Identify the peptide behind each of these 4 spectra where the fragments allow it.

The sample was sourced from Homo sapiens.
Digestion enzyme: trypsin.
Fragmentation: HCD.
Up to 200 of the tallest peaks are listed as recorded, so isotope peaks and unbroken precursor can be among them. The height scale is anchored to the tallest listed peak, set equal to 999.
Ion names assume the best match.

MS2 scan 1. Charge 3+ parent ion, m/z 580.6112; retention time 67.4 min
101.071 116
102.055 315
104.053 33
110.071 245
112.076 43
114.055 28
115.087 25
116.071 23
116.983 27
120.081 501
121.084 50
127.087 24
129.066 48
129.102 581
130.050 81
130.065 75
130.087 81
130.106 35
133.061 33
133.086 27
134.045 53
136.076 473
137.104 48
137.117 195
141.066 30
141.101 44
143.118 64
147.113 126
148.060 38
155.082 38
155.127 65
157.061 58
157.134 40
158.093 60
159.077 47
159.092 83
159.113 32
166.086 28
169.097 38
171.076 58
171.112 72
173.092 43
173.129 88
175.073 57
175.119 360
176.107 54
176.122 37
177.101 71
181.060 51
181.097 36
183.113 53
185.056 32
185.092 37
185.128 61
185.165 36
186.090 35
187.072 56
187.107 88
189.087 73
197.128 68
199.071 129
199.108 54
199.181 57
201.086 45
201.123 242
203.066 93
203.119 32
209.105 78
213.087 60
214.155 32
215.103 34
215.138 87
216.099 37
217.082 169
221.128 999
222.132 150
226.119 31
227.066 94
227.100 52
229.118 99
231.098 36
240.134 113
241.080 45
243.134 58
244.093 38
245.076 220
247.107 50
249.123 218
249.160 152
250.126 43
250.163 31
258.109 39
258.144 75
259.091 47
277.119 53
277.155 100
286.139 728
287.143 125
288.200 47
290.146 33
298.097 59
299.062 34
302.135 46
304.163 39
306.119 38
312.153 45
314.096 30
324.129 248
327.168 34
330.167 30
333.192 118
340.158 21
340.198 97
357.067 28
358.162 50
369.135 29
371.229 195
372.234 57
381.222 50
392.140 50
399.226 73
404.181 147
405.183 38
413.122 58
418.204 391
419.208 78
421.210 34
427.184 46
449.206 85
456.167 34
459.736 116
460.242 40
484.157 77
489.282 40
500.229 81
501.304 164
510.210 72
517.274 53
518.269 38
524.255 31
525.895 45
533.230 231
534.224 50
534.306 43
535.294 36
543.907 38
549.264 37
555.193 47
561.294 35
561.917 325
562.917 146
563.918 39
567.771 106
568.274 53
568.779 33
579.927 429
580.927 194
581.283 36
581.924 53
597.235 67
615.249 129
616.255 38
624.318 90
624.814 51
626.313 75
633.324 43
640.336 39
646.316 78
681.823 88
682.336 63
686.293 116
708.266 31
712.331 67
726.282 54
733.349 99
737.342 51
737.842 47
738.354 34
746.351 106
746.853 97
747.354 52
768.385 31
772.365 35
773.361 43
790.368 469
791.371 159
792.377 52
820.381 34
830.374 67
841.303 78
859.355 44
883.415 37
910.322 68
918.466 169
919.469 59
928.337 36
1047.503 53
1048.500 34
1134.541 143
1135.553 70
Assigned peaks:
y1: 175.119
y2: 290.146
y3: 418.204
y4: 533.230
y5: 646.316
y6: 733.349
y7: 790.368
y8: 918.466
y8^2+: 459.736
y9: 1047.503
y9^2+: 524.255
y10: 1134.541
y10^2+: 567.771
y11^2+: 624.318
y12^2+: 681.823
y13^2+: 746.351
b2: 249.123
y1-NH3: 158.093
y7-H2O: 772.365
y13-H2O^2+: 737.342
a2: 221.128
int GSL-H2O: 240.134
int GSL: 258.144
int ISE-H2O: 312.153
int ISE: 330.167
int EDI: 358.162
imm Q: 101.071
imm E: 102.055
imm F: 120.081
imm F isotope: 121.084
y1 isotope: 176.122
a2 isotope: 222.132
b2 isotope: 250.126
y3 isotope: 419.208
y8^2+ isotope: 460.242
y10^2+ isotope: 568.274
y10^2+ 2nd isotope: 568.779
y11^2+ isotope: 624.814
y13-H2O^2+ isotope: 737.842
y13^2+ isotope: 746.853
y13^2+ 2nd isotope: 747.354
y7 isotope: 791.371
y7 2nd isotope: 792.377
y8 isotope: 919.469
y9 isotope: 1048.500
y10 isotope: 1135.553
Potential peptides: {"TFEDISEKGSLDQDR": "99%"}
Mass error: +6.2 ppm | Intensity explained: 34% | Protein match: Glutathione synthetase (GSS, P48637) | Order not shown by the fragments: T1-F2

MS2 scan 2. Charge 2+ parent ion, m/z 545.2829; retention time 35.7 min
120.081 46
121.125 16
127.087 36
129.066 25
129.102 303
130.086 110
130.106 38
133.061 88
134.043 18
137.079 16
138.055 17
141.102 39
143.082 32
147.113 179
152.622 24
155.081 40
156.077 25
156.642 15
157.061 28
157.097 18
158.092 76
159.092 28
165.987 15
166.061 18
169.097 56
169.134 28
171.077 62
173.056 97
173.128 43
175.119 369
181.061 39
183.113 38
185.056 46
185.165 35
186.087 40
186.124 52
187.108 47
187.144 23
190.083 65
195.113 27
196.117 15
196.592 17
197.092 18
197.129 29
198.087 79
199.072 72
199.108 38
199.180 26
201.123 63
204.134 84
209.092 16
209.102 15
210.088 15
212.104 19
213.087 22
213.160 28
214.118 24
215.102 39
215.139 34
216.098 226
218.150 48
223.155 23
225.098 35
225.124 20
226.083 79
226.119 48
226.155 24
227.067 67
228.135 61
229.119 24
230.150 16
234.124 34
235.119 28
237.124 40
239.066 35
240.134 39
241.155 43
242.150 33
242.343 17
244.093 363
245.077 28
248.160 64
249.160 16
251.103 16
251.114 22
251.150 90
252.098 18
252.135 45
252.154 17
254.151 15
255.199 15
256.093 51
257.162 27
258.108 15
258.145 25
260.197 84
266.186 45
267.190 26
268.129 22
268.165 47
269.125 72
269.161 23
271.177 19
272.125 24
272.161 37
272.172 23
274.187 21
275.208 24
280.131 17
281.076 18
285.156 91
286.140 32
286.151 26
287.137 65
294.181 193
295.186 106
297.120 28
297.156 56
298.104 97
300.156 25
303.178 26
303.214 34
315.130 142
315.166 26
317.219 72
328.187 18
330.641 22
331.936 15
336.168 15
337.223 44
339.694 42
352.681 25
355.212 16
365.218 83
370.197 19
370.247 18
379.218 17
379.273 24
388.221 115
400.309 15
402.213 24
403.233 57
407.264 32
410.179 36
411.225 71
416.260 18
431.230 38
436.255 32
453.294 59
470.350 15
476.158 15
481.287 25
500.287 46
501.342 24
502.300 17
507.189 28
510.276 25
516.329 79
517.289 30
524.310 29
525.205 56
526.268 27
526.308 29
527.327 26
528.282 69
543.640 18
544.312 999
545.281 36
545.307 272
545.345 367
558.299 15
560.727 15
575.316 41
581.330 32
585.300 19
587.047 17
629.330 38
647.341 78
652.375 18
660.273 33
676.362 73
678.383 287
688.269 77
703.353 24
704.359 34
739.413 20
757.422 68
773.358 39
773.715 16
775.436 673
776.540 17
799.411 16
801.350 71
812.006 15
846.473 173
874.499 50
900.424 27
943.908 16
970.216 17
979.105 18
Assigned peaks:
y1: 147.113
y2: 248.160
y3: 411.225
y4: 524.310
y5: 581.330
y6: 678.383
y6^2+: 339.694
y7: 775.436
y7^2+: 388.221
y8: 846.473
b2: 244.093
b3: 315.130
y1-H2O: 129.102
y1-NH3: 130.086
y2-H2O: 230.150
y7-H2O: 757.422
y7-H2O^2+: 379.218
b2-H2O: 226.083
b2-NH3: 227.067
b3-H2O: 297.120
b3-NH3: 298.104
a2: 216.098
a3: 287.137
precursor^2+: 545.281
int PPG: 252.135
int PGL: 268.165
int QAP: 297.156
int PPGL: 365.218
int PGLY: 431.230
int PPGLY: 528.282
int PPGLYT: 629.330
y1-H2O isotope: 130.106
Potential peptides: {"N(+0.98)QAPPGLYTK": "65%", "NQ(+0.98)APPGLYTK": "35%"}
Localization is not certain.
Protein match: Argininosuccinate synthase (ASS1, P00966)

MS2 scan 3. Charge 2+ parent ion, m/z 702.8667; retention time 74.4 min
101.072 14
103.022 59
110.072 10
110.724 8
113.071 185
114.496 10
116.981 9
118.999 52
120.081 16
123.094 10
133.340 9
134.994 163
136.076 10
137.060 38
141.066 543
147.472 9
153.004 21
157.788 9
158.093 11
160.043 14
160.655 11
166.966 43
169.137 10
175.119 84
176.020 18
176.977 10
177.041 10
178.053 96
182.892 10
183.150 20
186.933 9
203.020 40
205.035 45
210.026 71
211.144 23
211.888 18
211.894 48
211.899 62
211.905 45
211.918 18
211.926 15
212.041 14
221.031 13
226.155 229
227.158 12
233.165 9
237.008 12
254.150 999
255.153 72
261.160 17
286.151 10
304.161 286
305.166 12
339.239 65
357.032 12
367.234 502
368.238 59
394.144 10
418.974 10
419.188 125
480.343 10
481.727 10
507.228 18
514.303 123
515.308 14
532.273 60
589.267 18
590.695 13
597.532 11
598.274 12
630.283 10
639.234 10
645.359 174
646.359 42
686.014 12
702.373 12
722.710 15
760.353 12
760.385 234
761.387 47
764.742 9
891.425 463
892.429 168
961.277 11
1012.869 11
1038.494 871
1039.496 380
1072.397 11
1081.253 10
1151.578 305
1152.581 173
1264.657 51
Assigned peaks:
y1: 175.119
y2: 304.161
y3: 419.188
y4: 532.273
y5: 645.359
y6: 760.385
y7: 891.425
y8: 1038.494
y9: 1151.578
y10: 1264.657
b1: 141.066
b2: 254.150
b3: 367.234
b4: 514.303
y1-NH3: 158.093
y2-H2O: 286.151
a1: 113.071
a2: 226.155
a3: 339.239
int LF-CO: 233.165
int LF: 261.160
int FMD: 394.144
int LFMD: 507.228
imm F: 120.081
a2 isotope: 227.158
b2 isotope: 255.153
y2 isotope: 305.166
b3 isotope: 368.238
b4 isotope: 515.308
y5 isotope: 646.359
y6 isotope: 761.387
y7 isotope: 892.429
y8 isotope: 1039.496
y9 isotope: 1152.581
Potential peptides: {"(+43.01)-PLLFMDLLDER": "99%"}
Mass error: +5.0 ppm | Intensity explained: 83% | Protein match: U3 small nucleolar RNA-associated protein 4 homolog (UTP4, Q969X6) | Order not shown by the fragments: none

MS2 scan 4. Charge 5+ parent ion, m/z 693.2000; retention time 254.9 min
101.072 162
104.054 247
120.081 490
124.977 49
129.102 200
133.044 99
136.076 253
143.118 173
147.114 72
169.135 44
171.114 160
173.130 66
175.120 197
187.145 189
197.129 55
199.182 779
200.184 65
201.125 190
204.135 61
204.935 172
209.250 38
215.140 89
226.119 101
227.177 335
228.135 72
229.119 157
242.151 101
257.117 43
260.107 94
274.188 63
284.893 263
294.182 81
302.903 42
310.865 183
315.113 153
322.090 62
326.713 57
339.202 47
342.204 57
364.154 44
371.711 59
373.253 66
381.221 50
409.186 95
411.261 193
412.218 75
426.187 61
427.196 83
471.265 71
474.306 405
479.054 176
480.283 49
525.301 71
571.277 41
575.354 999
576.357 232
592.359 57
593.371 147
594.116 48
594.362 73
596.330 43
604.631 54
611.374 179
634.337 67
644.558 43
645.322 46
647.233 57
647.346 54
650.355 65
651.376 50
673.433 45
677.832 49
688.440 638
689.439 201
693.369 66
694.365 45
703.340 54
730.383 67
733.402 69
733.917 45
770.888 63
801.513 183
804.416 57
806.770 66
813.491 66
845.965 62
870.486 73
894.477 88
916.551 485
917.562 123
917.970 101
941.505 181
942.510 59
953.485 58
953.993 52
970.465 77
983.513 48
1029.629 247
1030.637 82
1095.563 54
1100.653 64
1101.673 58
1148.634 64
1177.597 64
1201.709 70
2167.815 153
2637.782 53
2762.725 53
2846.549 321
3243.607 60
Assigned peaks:
y1: 175.120
y2: 274.188
y3: 373.253
y4: 474.306
y5: 575.354
y6: 688.440
y7: 801.513
y8: 916.551
y9: 1029.629
y10: 1100.653
y11: 1201.709
y21^3+: 733.402
b2: 227.177
y11-H2O^2+: 592.359
a2: 199.182
int PAG: 226.119
int AGL: 242.151
int IPAG: 339.202
int IDI: 342.204
int PTLV: 411.261
int PADK: 412.218
int PADKI: 525.301
int PTLVSI: 611.374
imm Q: 101.072
imm M: 104.054
imm C(cam): 133.044
a2 isotope: 200.184
y5 isotope: 576.357
y6 isotope: 689.439
y8 isotope: 917.562
y9 isotope: 1030.637
Potential peptides: {"LIPTLVSIMQAPADKIPAGLC(+57.02)ATAIDILTTVVR": "90%"}
Mass error: +6.8 ppm | Intensity explained: 48% | Protein match: Importin-9 (IPO9, Q96P70) | Order not shown by the fragments: P3-P12, A13-A22